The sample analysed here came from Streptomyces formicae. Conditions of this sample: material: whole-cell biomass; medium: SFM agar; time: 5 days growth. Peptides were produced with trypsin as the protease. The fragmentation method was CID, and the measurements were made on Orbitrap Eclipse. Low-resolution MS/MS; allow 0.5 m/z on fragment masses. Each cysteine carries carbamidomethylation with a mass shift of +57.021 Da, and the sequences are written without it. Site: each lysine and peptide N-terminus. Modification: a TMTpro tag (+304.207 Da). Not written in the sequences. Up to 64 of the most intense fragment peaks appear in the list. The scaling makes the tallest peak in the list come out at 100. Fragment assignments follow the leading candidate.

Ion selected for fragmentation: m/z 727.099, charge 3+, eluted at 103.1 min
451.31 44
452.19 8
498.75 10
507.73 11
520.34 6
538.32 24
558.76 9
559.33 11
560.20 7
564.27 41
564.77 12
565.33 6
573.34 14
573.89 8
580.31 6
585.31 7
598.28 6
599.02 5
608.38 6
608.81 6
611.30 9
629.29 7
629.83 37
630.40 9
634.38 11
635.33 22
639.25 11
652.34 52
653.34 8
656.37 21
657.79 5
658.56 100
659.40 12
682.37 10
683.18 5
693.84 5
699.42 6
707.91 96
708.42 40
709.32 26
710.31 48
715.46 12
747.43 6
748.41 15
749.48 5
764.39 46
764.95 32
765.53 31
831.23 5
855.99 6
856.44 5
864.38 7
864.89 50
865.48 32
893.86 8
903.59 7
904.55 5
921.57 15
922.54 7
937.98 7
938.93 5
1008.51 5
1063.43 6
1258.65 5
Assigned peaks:
  451.31 y1 +K
  538.32 y2 +S
  652.34 y3 +N
  921.57 y6 +GVL
  573.34 b8 2+
  1258.65 b9 +L
  629.83 b9 2+
  658.56 b10 2+ +G
  707.91 b11 2+ +V
  764.39 b12 2+ +L
  864.89 b14 2+ +NS
  520.34 y2-H2O
  634.38 y3-H2O
  635.33 y3-NH3
  747.43 y4-H2O
  748.41 y4-NH3
  507.73 b7-H2O 2+
  564.27 b8-H2O 2+
  855.99 b14-H2O 2+
  452.19 y1 isotope
  653.34 y3 isotope
  749.48 y4-NH3 isotope
  922.54 y6 isotope
Top hit: ADPELTTLLGVLNSK
How sure: secure, 99%
Modified residues: only the fixed ones | Formula: C85[13C]14H169N19[15N]4O30 | Theoretical neutral mass: 2178.2757 Da | Intensity explained: 57% | Bonds covered: 7 of 14 | Source protein: DUF664 domain-containing protein (KY5_0059c, A0A291Q0Q8)